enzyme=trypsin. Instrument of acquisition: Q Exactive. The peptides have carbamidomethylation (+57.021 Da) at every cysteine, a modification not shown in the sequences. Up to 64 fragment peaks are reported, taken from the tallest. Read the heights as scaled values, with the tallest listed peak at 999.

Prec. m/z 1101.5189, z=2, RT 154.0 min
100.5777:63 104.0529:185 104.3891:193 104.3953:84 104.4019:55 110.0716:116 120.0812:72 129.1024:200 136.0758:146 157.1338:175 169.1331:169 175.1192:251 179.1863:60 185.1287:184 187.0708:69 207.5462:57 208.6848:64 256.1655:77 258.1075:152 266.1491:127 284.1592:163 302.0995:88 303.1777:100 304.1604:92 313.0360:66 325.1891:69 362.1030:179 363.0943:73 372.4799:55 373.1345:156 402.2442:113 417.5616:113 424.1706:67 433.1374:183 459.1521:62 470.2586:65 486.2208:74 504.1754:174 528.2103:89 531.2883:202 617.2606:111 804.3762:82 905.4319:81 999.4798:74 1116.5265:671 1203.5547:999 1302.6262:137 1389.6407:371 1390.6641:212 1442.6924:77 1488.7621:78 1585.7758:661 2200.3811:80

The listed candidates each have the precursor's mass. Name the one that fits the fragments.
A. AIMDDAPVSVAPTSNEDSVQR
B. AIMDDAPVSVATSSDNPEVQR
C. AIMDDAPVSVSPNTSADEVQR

C. Matched b and y ions: 10 for A, 11 for B and 14 for C.

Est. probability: 0.99
Identified fragments:
| m/z | ion |
|---|---|
| 104.0529 | imm(M) |
| 157.1338 | a2 |
| 175.1192 | y1 |
| 185.1287 | b2 |
| 187.0708 | DA internal |
| 266.1491 | PVS-18 internal |
| 284.1592 | PVS internal |
| 302.0995 | DDA internal |
| 303.1777 | y2 |
| 362.1030 | MDD internal |
| 402.2442 | y3 |
| 433.1374 | MDDA internal |
| 470.2586 | PVSVS internal |
| 528.2103 | b5-18 |
| 531.2883 | y4 |
| 617.2606 | b6 |
| 804.3762 | y7 |
| 905.4319 | y8 |
| 999.4798 | b10 |
| 1116.5265 | y10 |
| 1203.5547 | y11 |
| 1302.6262 | y12 |
| 1389.6407 | y13 |
| 1585.7758 | y15 |